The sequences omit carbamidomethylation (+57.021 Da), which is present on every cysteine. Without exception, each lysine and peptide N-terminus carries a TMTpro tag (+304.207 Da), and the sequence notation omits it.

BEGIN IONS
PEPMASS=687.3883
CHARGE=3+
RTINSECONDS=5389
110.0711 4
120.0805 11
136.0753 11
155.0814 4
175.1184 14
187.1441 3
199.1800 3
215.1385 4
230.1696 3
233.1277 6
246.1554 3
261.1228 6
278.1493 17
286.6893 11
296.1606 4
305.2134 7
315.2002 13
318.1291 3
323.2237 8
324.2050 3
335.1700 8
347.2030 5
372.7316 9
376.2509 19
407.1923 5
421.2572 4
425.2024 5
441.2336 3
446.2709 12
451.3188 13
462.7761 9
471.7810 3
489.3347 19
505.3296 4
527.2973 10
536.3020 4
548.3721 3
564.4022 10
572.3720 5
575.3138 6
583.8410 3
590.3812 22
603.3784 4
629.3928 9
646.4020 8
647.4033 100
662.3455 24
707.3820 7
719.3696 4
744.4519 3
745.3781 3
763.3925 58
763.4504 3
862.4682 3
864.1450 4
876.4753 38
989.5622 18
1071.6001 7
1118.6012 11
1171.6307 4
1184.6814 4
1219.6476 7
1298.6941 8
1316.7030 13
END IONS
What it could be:
#1 AITGPPTELITSEVTAR, probability 99%
Mods: only the fixed ones
Elemental formula: C84[13C]7H155N21[15N]2O30
Calculated mass: 2059.1486 Da
Mass error: -2.7 ppm
Share of listed intensity explained: 71%
Cleavages seen: 16 of 16
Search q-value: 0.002
Protein match: Collagen alpha-1(XIV) chain (COL14A1, Q05707)
Species: Homo sapiens
Peptide ends: one end was not made by the enzyme
Explained peaks:
mz,ion
647.4033,b4
763.3925,y7
876.4753,y8
662.3455,y6
590.3812,b3
376.2509,b1
489.3347,b2
989.5622,y9
278.1493,internal-PPT-H2O
175.1184,y1
1316.7030,y12
446.2709,y4
1118.6012,y10
629.3928,b4-H2O
1298.6941,y12-H2O
305.2134,tag ion
1219.6476,y11
1071.6001,b8
707.3820,y13++
575.3138,y5
347.2030,y3
425.2024,internal-PPTE
572.3720,b3-H2O
155.0814,internal-GP
215.1385,internal-IT
296.1606,internal-PPT
1184.6814,b9
246.1554,y2
318.1291,internal-TSE
745.3781,y7-H2O
744.4519,b5
441.2336,internal-PTEL
187.1441,internal-IT-CO

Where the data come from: Sample origin: Homo sapiens. Digestion was done with trypsin. Acquired on Orbitrap Exploris 480 with HCD.